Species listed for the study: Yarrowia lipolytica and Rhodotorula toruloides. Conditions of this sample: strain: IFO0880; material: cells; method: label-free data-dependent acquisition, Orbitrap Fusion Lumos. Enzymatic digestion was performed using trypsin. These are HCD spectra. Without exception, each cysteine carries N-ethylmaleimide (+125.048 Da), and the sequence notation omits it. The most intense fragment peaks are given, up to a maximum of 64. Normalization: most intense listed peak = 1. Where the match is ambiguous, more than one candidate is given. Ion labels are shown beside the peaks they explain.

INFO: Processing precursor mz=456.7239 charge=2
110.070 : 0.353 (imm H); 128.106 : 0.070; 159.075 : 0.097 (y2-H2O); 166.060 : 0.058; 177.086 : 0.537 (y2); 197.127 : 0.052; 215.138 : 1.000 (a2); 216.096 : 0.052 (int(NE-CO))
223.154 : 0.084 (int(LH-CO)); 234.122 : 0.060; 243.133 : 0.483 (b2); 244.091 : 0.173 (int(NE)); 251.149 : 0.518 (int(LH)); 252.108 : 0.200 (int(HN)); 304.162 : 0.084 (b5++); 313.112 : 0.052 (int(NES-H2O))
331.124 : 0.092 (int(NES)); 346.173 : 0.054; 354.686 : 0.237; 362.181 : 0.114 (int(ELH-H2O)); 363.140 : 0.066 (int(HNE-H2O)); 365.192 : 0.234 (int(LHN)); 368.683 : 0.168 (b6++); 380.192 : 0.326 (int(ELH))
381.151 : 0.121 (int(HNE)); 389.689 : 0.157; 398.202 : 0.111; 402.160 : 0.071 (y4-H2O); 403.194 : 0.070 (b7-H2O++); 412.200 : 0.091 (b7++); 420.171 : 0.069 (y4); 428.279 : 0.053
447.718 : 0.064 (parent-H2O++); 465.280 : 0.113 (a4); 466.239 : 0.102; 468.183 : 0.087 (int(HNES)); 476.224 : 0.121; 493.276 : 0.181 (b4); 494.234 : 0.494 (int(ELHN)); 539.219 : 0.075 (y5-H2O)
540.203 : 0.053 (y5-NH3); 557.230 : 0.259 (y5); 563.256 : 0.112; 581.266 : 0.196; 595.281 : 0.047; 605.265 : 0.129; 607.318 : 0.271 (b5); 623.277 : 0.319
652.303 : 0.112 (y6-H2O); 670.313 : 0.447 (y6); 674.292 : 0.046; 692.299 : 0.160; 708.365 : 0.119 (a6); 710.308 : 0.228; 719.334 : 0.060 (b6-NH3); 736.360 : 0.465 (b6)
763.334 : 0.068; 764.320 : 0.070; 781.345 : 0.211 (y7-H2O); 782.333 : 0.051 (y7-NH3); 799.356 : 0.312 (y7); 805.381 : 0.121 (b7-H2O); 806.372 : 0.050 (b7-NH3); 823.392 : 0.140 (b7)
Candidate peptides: {"LELHNESA": "99%"}
Calculated mass: 911.4349 Da
Error: -1.8 ppm
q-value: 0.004
Observed mass: 911.433 Da
Peptide ends: one end was not made by the enzyme